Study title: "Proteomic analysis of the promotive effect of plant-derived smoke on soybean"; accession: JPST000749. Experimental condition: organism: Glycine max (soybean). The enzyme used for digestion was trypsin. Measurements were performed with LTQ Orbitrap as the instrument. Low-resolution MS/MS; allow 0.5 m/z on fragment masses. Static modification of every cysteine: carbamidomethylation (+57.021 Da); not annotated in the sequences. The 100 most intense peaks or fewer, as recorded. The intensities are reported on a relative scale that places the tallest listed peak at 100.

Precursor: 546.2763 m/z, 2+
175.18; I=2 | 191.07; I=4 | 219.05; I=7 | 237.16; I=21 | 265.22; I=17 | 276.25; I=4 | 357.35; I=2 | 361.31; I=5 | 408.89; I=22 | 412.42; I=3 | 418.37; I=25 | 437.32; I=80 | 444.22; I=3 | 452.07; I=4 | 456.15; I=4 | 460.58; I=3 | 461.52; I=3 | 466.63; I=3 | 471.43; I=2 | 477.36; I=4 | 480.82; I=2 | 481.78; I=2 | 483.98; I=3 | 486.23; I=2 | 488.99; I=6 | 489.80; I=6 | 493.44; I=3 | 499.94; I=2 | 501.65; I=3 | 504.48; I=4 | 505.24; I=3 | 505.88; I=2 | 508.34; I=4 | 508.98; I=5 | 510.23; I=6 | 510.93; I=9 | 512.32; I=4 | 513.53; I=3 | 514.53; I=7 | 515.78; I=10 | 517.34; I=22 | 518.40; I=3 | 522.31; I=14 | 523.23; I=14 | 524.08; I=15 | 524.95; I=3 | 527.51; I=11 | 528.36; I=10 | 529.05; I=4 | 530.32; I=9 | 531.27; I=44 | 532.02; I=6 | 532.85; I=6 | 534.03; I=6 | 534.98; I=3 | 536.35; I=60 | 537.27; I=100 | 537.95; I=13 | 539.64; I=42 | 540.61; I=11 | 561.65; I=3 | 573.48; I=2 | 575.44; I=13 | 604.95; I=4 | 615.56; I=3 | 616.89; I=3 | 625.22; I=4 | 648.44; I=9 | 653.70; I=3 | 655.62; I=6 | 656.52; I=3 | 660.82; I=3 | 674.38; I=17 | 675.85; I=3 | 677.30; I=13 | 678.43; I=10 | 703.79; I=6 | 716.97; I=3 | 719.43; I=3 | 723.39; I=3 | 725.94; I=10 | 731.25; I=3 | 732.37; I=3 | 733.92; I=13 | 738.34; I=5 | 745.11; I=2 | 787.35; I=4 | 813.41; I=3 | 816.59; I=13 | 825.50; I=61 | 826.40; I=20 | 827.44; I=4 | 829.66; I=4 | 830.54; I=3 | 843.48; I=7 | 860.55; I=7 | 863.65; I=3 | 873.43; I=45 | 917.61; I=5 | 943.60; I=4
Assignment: AFGPAMVGWR
Reliability: 99%
Intensity explained: 38% | Neutral mass: 1090.538 Da | Stretches of unproven order: none
Identified fragments: y1 = 175.18, b2 = 219.05, b3 = 276.25, y2 = 361.31, y7²⁺ = 408.89, y3 = 418.37, y8²⁺ = 437.32, b5 = 444.22, y9²⁺ = 510.93, y4 = 517.34, y4 iso1 = 518.40, parent-H2O²⁺ = 537.27, b6 = 575.44, y5 = 648.44, b7 = 674.38, y6 = 719.43, y7 = 816.59, y8 = 873.43, b9 = 917.61